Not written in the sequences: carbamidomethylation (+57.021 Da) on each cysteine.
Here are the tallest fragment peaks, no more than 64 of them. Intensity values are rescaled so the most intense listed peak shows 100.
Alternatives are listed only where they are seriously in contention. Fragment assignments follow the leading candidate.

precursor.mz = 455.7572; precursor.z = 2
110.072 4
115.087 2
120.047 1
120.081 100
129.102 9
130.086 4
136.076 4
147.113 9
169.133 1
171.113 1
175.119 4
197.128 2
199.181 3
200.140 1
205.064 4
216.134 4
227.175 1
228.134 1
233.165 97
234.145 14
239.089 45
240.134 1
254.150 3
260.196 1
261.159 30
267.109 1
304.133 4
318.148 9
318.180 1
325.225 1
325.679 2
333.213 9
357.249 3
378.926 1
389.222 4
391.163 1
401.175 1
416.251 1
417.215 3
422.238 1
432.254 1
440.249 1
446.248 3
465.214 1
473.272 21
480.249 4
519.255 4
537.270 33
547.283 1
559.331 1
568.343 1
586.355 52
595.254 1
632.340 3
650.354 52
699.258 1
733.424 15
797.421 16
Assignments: y1 +K = 147.11; y2 +S = 234.15; y3 +V = 333.21; y4 +M(ox) = 480.25; y5 +G = 537.27; y6 +I = 650.35; y6++ = 325.68; y7 +F = 797.42; b2 +LF = 261.16; y1-H2O = 129.10; y1-NH3 = 130.09; y2-H2O = 216.13; y4-CH4SO = 416.25; y5-CH4SO = 473.27; y5-H2O = 519.26; y6-CH4SO = 586.36; y6-H2O = 632.34; y7-CH4SO = 733.42; a2 = 233.17; int IG = 171.11; int GM(ox) = 205.06; int GM(ox)V = 304.13; int IGM(ox) = 318.15; int FIG = 318.18; int GM(ox)VS = 391.16; int IGM(ox)V = 417.22; int FIGM(ox) = 465.21; imm F = 120.08
ID: LFIGM(ox)VSK
How sure: confident, 99%
Runners-up: none found
Modified residues: oxidation on M5
Theoretical neutral mass: 909.4994 Da
Bond coverage: 7 of 7
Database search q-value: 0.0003
Protein: CUGBP Elav-like family member 2 (Celf2, Q9Z0H4)
Protein's organism: Mus musculus

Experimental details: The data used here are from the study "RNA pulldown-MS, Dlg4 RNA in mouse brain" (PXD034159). organism=Mus musculus. Sample details: material: brain lysate; extract: RNA pulldown eluate (biotin elution). The digestion used trypsin. Instrument for these spectra: Q Exactive HF.